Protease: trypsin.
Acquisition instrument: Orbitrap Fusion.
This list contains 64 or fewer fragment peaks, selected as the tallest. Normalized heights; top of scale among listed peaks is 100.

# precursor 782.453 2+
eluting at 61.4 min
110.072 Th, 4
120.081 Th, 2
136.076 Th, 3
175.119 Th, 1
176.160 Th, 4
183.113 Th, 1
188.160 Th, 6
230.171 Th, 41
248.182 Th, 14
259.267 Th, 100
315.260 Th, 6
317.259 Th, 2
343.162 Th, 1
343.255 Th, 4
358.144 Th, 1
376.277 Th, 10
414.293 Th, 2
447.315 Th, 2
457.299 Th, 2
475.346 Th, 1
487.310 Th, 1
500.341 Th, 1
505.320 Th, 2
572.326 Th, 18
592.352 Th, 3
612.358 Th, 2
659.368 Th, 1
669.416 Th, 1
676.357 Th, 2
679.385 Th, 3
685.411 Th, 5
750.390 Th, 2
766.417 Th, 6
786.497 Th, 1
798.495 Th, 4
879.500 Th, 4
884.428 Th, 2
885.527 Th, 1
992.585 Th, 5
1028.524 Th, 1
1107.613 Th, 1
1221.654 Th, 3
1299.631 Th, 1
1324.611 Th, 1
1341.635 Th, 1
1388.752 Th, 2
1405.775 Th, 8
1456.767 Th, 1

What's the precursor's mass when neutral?
M = (m/z − 1.00728) × 2 = 1562.891 Da.

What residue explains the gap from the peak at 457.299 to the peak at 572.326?
They sit 115.027 apart, and that matches aspartate (D) (residue mass 115.027).

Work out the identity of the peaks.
{"376.277": "y1 +K[+229.1629]", "505.320": "y2 +E", "592.352": "y3 +S", "679.385": "y4 +S", "766.417": "y5 +S", "879.500": "y6 +L", "992.585": "y7 +L", "1107.613": "y8 +D", "1221.654": "y9 +N", "343.255": "b1 +[+229.1629]-I", "457.299": "b2 +N", "572.326": "b3 +D", "685.411": "b4 +L", "798.495": "b5 +L", "885.527": "b6 +S", "487.310": "y2-18", "315.260": "a1", "343.162": "int(NDL)", "230.171": "whole tag"}

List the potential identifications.
#1 [+229.1629]-INDLLSSSEK[+229.1629] (0.99)

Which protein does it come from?
Spore coat protein SA (cotSA, P46915), residues 335 to 344.

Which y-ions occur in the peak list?
y1, y2, y3, y4, y5, y6, y7, y8 and y9.

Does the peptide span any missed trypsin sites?
There are none.

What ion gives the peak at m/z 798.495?
m/z 798.495 is due to b5, that is, the first 5 residues (INDLL), charge 1+.